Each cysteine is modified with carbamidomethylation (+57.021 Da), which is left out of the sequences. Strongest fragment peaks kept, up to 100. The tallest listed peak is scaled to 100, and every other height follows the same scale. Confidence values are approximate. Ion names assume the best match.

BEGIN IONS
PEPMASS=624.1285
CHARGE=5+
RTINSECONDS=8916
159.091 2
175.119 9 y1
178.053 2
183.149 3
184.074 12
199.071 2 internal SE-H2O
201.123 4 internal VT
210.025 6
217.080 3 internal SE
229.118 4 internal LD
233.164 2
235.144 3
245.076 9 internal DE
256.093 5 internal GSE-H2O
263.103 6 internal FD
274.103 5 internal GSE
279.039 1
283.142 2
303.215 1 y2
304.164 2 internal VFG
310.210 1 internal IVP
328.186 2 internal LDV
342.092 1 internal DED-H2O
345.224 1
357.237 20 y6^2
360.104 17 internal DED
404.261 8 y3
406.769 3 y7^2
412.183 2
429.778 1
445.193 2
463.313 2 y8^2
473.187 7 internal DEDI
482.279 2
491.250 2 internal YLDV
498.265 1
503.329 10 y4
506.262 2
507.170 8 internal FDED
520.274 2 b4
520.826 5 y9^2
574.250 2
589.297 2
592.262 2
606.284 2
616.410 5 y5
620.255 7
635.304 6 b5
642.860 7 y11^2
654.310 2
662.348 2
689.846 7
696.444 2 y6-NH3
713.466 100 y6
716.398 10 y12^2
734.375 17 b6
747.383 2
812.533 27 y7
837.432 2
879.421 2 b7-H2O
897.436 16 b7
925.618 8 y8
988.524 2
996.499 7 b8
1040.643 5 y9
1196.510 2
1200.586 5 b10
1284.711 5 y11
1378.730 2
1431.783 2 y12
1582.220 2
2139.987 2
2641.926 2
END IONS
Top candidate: DKYLDVYVFGVGSEIFDEDIVPLVTKR (confidence 0.99)
Mods: none | Precursor error: -1.8 ppm | Intensity explained: 81% | Bonds covered: 17 of 26 | Protein: C3/C5 convertase (LOC106563698, A0A1S3L2E5) | Position in protein: 412-438 | Species: Salmo salar

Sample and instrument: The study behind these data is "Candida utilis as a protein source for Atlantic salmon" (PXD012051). Taxon: Salmo salar. Protein digestion was performed with trypsin. Instrument of acquisition: Q Exactive.